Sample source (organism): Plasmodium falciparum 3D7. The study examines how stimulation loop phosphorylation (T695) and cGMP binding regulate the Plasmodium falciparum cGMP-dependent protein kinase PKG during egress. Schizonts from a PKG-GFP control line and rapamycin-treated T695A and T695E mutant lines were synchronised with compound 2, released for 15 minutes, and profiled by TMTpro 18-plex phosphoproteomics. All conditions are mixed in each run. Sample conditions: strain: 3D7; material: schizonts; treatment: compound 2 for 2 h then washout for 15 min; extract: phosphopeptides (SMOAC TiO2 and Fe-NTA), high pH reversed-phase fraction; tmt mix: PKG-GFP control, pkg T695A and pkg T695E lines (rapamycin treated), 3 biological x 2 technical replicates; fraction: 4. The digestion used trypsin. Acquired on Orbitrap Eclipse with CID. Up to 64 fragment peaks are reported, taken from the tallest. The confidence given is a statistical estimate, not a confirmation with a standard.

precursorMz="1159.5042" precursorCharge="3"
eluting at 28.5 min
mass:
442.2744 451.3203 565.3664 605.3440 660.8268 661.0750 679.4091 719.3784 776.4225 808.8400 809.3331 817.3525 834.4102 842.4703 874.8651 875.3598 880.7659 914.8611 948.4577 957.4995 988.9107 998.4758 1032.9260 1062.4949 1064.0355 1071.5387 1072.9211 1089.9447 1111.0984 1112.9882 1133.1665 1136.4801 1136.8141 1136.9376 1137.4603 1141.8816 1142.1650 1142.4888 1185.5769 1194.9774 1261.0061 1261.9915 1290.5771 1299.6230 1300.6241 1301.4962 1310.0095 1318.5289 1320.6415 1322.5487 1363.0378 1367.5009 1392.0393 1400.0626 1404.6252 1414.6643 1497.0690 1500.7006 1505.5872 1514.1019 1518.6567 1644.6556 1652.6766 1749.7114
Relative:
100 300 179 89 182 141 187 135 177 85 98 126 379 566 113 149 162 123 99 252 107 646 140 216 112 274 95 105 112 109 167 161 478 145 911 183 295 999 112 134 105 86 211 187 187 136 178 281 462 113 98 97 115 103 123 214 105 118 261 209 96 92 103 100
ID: (tmtpro)-HYNDNNNNNNDDNNSNNNNDYNNK(tmtpro)
Match confidence: 99%
Chemical formula: C125[13C]14H204N44[15N]4O57; Bonds covered: 20 of 23; Protein match: Putative E3 ubiquitin-protein ligase protein PFF1365c (PFF1365c, C6KTB7); Residues: 3972-3995; Species: Plasmodium falciparum; Observed mass: 3475.491 Da
Assignments:
  442.2744 b1
  451.3203 y1
  565.3664 y2
  605.3440 b2
  679.4091 y3
  719.3784 b3
  808.8400 b11-NH3++
  817.3525 b11++
  834.4102 b4
  842.4703 y4
  874.8651 b12++
  875.3598 b12++ isotope
  948.4577 b5
  957.4995 y5
  988.9107 b14++
  1062.4949 b6
  1071.5387 y6
  1137.4603 b17-H2O++
  1142.4888 y17-NH3++
  1185.5769 y7
  1194.9774 b18-NH3++
  1290.5771 b8
  1299.6230 y8
  1300.6241 y8 isotope
  1404.6252 b9
  1500.7006 y10
  1518.6567 b10